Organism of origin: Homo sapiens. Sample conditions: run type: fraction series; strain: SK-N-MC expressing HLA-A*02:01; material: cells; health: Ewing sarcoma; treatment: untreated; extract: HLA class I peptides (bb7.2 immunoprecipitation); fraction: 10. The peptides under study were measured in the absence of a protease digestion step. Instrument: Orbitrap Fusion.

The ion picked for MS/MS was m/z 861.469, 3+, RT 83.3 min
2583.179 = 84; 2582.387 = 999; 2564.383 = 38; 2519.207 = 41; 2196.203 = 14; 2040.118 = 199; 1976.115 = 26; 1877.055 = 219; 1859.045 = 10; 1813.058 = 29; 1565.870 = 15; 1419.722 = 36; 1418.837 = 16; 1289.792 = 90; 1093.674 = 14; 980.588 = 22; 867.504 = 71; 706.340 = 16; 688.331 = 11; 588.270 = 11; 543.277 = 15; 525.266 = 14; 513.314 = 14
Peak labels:
  513.314 y5
  525.266 b6-18
  543.277 b6
  588.270 internal-PTLM[+15.9949]E
  688.331 b7-18
  706.340 b7
  867.504 y8
  980.588 y9
  1093.674 y10
  1289.792 y12
  1418.837 y13
  1565.870 y14
  1813.058 y17-64
  1859.045 y17-18
  1877.055 y17
  1976.115 y18-64
  2040.118 y18
  2196.203 y20
  2582.387 p
Candidates, best first:
#1 GTLDGVYPTLM[+15.9949]EPVLLPKEAPRVA	fairly confident
Chemical formula: C117H192N28O35S; Bonds covered: 10 of 23; Source protein: Nuclear receptor corepressor 2 (NCOR2, Q9Y618); Position in protein: 1920-1943; Species: Homo sapiens; Neutral mass: 2581.385 Da